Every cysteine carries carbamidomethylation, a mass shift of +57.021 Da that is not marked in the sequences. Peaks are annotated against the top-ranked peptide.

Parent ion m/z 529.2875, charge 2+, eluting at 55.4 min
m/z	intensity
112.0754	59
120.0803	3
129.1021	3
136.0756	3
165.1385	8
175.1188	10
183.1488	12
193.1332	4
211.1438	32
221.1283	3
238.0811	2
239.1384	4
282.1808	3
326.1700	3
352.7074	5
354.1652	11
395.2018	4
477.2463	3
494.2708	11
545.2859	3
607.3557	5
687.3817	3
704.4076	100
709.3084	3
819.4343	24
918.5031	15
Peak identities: 112.0754 a1; 136.0756 imm(Y); 175.1188 y1; 211.1438 a2; 221.1283 b2-H2O; 239.1384 b2; 326.1700 a3; 352.7074 y6++; 354.1652 b3; 395.2018 y3; 477.2463 y4-NH3; 494.2708 y4; 607.3557 y5; 687.3817 y6-NH3; 704.4076 y6; 819.4343 y7; 918.5031 y8
Candidate: [Acetyl]-PVDPIVGYR (firm)
Modified residues: acetylation on the N-terminus
Calculated monoisotopic mass: 1056.5604 Da
Error: +0.0 ppm
Intensity explained: 88%
From protein: Collagen alpha-1(XII) chain (COL12A1, Q99715)
Protein's organism: Homo sapiens
Order not shown by the fragments: G7-Y8

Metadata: Source species: Homo sapiens. Protease: trypsin. The technique used to fragment the peptides was HCD.